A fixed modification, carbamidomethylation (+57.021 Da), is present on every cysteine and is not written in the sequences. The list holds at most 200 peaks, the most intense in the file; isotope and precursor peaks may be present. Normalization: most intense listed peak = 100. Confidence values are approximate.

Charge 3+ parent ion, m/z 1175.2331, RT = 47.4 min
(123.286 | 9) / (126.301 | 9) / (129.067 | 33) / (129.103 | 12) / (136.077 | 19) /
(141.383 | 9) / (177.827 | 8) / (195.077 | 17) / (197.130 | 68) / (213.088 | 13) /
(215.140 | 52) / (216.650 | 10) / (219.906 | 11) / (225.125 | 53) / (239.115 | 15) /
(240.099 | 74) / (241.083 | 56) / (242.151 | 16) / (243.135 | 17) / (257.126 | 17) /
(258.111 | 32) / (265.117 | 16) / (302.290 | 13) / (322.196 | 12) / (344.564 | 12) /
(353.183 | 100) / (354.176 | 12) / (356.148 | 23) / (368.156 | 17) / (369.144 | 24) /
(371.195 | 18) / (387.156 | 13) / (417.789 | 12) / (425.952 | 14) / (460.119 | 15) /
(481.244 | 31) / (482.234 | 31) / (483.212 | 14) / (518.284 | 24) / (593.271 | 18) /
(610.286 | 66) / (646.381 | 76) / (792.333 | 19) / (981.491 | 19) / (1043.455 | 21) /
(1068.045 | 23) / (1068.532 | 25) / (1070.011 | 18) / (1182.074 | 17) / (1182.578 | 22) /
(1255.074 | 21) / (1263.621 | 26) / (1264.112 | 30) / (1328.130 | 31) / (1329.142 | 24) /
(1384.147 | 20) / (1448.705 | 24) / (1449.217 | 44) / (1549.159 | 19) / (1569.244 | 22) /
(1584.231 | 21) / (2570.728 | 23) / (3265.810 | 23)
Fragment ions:
m/z 518.284: y4
m/z 646.381: y5
m/z 1182.074: y19(2+)
m/z 1263.621: y20(2+)
m/z 1328.130: y21(2+)
m/z 1448.705: y23(2+)
m/z 243.135: b2
m/z 371.195: b3
m/z 129.103: y1-H2O
m/z 225.125: b2-H2O
m/z 353.183: b3-H2O
m/z 481.244: b4-H2O
m/z 610.286: b5-H2O
m/z 215.140: a2
m/z 136.077: immonium Y
m/z 1182.578: y19(2+)+i
m/z 1264.112: y20(2+)+i
m/z 1449.217: y23(2+)+i
ID: ELQQELQEYEVVTESEKRDENWDKEIEK, probable, 90%
Formula: C151H235N39O58 | Theoretical neutral mass: 3522.6638 Da | Matched intensity: 41% | Backbone bonds with an ion: 8 of 27 | Source protein: Synapse-associated protein 1 (SYAP1, Q96A49) | Position in protein: 319-346 | Species: Homo sapiens | Neutral mass: 3522.677 Da | Order not fixed by the main ion series: E1-L2, Q4-E5, L6-Q7, E10-D23, E25-K28

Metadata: The sample derives from Homo sapiens. The peptides result from digestion with trypsin. The peptide ions were fragmented by HCD.